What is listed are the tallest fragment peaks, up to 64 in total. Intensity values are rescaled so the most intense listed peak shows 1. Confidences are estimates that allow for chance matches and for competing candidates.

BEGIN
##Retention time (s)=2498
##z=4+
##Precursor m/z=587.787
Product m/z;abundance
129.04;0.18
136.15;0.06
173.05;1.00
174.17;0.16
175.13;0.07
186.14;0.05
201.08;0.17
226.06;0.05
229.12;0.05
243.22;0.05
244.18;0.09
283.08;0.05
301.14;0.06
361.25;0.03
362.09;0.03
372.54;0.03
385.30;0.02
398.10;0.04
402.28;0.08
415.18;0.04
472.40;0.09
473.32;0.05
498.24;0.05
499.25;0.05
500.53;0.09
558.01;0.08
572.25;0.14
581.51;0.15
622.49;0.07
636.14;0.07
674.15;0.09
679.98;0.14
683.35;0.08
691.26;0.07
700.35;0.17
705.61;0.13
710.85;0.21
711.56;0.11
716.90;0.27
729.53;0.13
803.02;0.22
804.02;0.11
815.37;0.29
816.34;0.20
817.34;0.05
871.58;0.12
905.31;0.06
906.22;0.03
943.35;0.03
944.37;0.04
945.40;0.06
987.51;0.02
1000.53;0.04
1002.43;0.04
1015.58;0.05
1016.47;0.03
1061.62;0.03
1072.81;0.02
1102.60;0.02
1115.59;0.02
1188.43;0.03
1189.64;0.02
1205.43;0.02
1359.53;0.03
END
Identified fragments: 402.28 y3, 572.25 y5, 700.35 y6, 815.37 y7, 943.35 y8, 472.40 y8^2+, 1000.53 y9, 558.01 y10^2+, 622.49 y11^2+, 679.98 y12^2+, 729.53 y13^2+, 803.02 y14^2+, 871.58 y15^2+, 581.51 y15^3+, 716.90 y18^3+, 201.08 b2, 498.24 y4-NH3, 683.35 y6-NH3, 173.05 a2, 136.15 immonium Y, 816.34 y7 iso1
Assignment: SLENYHFVDENGKDQGINIR, secure
Molecular formula: C101H154N30O35
Share of listed intensity explained: 59%
Order not shown by the fragments: S1-L2, E3-Y5, G16-I17, N18-R20

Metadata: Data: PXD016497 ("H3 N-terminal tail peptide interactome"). Organism of origin: Xenopus laevis. Sample conditions: material: egg extract; extract: biotinylated H3.3 N-terminal tail peptide pull-down, streptavidin beads. Peptides were produced with trypsin as the protease. MS instrument: Orbitrap Fusion | fragmentation: HCD. MS2 resolution: low (0.5 m/z tolerance).